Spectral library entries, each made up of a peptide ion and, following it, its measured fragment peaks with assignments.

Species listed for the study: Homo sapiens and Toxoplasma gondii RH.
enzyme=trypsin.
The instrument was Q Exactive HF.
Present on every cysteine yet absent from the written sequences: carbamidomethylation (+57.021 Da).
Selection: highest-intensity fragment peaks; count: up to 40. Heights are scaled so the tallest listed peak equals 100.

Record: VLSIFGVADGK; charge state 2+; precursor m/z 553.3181
(143.12,4)
(185.17,9) a2
(197.13,4)
(213.16,4) b2
(215.14,7)
(249.12,5)
(282.18,5) b3-H2O
(300.17,9)
(319.16,4) y3
(390.20,12) y4
(435.27,4)
(484.23,5)
(489.26,5) y5
(493.28,10)
(546.29,23) y6
(551.29,7)
(558.33,5)
(566.31,12)
(581.28,6)
(613.28,7)
(622.33,17)
(657.39,9)
(675.35,5) y7-H2O
(679.39,9)
(693.36,60) y7
(707.34,3)
(721.39,14)
(750.43,13)
(772.42,25)
(806.44,16) y8
(818.41,4)
(833.38,4)
(836.42,44)
(878.52,4)
(893.47,100) y9
(903.46,36)
(967.46,37)
(975.44,4)
(1006.56,18) y10
(1050.52,14)
Conf.: secure, 99%

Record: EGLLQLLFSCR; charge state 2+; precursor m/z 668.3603
(110.07,1)
(120.08,4) imm F
(136.08,1)
(159.09,3)
(175.12,4) y1
(187.07,4) b2
(201.12,1)
(242.15,4) LQ internal
(254.15,2)
(282.14,2) b3-H2O
(300.16,7) b3
(318.12,2) y2-NH3
(335.15,3) y2
(355.24,2) LLQ internal
(357.82,1)
(359.03,4)
(367.23,3)
(371.63,2)
(385.25,1)
(395.23,3) b4-H2O
(405.15,3) y3-NH3
(412.25,3)
(422.18,8) y3
(498.34,5)
(523.29,4) b5-H2O
(569.25,34) y4
(598.90,4)
(601.34,4)
(625.28,5)
(636.38,4) b6-H2O
(643.28,4)
(682.33,57) y5
(697.39,11)
(699.39,8)
(795.42,76) y6
(906.45,18) y7-NH3
(923.48,100) y7
(1003.55,11)
(1036.56,50) y8
(1104.60,8)
Conf.: secure, 99%